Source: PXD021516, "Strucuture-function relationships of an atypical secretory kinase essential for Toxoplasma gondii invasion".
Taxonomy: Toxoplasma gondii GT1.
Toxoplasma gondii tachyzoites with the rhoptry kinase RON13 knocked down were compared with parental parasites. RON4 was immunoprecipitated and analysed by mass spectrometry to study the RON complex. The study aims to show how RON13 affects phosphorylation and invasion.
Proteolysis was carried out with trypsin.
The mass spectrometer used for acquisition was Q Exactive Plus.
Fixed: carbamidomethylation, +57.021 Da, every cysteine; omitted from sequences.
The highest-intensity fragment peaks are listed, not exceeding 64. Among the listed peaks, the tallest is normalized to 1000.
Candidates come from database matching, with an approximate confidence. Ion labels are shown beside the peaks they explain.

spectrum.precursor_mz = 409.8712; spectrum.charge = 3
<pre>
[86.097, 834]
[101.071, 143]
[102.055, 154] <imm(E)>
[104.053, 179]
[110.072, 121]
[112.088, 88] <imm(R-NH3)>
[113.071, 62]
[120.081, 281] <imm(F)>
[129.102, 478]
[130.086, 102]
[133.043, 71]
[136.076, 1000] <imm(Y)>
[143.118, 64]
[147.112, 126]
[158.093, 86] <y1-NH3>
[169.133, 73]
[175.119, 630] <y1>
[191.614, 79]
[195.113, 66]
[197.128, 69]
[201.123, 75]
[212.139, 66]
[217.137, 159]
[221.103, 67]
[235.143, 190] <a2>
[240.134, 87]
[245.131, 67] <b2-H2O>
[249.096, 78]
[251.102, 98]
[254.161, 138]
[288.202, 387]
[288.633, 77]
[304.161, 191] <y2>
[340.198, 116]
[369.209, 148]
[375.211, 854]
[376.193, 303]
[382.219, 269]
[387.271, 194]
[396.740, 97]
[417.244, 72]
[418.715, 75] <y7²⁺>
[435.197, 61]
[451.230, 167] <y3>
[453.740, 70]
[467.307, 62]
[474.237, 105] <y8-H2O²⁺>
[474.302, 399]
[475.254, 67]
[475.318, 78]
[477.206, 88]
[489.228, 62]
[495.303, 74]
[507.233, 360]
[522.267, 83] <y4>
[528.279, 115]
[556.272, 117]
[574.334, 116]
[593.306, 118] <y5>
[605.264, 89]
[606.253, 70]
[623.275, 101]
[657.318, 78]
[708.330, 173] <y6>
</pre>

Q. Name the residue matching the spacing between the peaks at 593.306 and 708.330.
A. The residue mass of aspartate (D) is 115.027, which matches the gap of 115.024.

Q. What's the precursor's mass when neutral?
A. The m/z less the proton mass (1.00728), all multiplied by 3, is 1226.592 Da.

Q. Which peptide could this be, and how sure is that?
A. YVEKDAAFER
Confidence in the match: very high
Could also be: none found